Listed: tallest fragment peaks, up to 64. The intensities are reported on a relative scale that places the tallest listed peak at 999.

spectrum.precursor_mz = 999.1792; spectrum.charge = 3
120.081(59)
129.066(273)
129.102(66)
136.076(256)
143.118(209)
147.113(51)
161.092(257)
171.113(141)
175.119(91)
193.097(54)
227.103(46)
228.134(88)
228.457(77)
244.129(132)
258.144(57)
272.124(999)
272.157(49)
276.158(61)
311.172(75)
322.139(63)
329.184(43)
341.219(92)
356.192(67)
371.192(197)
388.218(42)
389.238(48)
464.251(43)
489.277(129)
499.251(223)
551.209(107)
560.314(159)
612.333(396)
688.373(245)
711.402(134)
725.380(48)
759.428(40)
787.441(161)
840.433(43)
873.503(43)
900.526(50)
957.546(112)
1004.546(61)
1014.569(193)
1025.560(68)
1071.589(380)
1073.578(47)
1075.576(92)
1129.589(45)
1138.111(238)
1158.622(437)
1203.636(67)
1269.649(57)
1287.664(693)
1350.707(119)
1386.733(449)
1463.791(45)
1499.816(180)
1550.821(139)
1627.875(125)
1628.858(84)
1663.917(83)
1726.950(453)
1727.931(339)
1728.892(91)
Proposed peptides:
  AVTGYNDPETGNIISLFQAMNKELIEK 0.99
Monoisotopic mass: 2994.5008 Da; Precursor mass error: +5.0 ppm; Bond coverage: 15 of 26; Taxon: Homo sapiens; Precursor neutral mass: 2994.516 Da; Residues the ladder does not order: A1-V2, Y5-D7, P8-I13, N21-L24
Explained peaks:
136.08,Imm-Y
1138.11,y20(2+)
143.12,a2
171.11,b2
1550.82,y13
1350.71,y11
1075.58,y9
1663.92,y14
311.17,b4-18
1203.64,y10
129.10,y1-18
1004.55,y8
276.16,y2
120.08,Imm-F
258.14,y2-18
147.11,y1
272.16,b3
389.24,y3
1463.79,y12
1129.59,y20-17(2+)
329.18,b4
873.50,y7

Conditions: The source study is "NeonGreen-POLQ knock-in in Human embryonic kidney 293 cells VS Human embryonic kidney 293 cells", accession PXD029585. The sample originates from Homo sapiens. Experimental condition: strain: HEK-293T; material: nuclear extract; extract: mNeonGreen-Trap immunoprecipitation. The proteins underwent trypsin digestion. Fragmentation: HCD; instrument: Orbitrap Exploris 480.